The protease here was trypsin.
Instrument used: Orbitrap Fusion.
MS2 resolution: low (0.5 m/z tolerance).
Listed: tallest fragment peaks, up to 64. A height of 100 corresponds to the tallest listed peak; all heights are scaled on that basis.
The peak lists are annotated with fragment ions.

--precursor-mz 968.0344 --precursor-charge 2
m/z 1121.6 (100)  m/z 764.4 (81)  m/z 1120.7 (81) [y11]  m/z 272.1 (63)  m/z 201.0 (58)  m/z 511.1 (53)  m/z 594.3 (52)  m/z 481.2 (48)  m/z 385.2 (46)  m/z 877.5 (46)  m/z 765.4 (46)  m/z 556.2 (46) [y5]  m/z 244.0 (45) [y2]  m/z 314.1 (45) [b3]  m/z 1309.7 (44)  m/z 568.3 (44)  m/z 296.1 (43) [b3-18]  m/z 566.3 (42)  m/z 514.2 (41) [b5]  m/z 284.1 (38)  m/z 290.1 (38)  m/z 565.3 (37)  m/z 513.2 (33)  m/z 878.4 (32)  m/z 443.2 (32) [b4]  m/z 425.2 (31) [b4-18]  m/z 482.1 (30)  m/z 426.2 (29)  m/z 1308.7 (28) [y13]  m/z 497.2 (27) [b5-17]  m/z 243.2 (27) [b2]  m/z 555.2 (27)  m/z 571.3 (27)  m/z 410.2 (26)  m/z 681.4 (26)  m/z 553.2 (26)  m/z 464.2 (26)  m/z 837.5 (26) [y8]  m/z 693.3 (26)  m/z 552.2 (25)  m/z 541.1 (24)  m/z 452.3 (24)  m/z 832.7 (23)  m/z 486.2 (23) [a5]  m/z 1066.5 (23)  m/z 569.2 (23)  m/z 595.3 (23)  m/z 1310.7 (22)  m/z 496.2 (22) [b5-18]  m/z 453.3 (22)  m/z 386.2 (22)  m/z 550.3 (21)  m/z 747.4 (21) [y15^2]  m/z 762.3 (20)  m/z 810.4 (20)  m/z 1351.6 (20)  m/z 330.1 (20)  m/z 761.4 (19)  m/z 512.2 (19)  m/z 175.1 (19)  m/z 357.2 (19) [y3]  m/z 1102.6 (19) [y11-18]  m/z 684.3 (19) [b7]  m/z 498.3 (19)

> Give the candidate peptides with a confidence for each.
* ELAEAIGMPVSPALQAIPK | 0.99

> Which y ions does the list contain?
y2, y3, y5, y8, y11, y13 and y15.

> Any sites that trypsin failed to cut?
Missed cleavages: none.